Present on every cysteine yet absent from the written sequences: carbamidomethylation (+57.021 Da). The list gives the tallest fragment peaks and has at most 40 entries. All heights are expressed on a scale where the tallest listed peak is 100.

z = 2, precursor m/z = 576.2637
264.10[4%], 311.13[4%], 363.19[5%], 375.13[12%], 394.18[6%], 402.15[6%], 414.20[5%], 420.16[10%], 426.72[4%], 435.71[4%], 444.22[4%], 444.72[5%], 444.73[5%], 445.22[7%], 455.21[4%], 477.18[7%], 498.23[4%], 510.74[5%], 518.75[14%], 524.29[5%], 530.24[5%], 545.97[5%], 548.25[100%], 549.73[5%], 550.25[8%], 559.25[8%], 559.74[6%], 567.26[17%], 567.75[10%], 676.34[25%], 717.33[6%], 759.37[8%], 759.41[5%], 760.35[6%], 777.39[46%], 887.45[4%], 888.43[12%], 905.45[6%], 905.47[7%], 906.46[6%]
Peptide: DMQTKPGCSK, probability 99%
Modifications: only the fixed ones | Chemical formula: C45H78N14O17S2 | Calculated monoisotopic mass: 1150.5111 Da | Explained intensity: 64% | Bonds covered: 5 of 9 | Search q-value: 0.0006 | Measured neutral mass: 1150.513 Da | Order not shown by the fragments: P6-K10
Peak identities: 375.13 b3+; 444.22 y8-H2O++; 444.72 y8-NH3++; 518.75 y9++; 530.24 y5-H2O+; 548.25 y5+; 567.26 prec-H2O++; 567.75 prec-NH3++; 676.34 y6+; 777.39 y7+; 887.45 y8-H2O+; 888.43 y8-NH3+; 905.45 y8+; 906.46 y8+ isotope

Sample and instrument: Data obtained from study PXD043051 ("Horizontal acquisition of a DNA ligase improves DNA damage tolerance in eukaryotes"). Sample organism: Adineta vaga. The protease used was trypsin. The measurements were made on timsTOF Pro.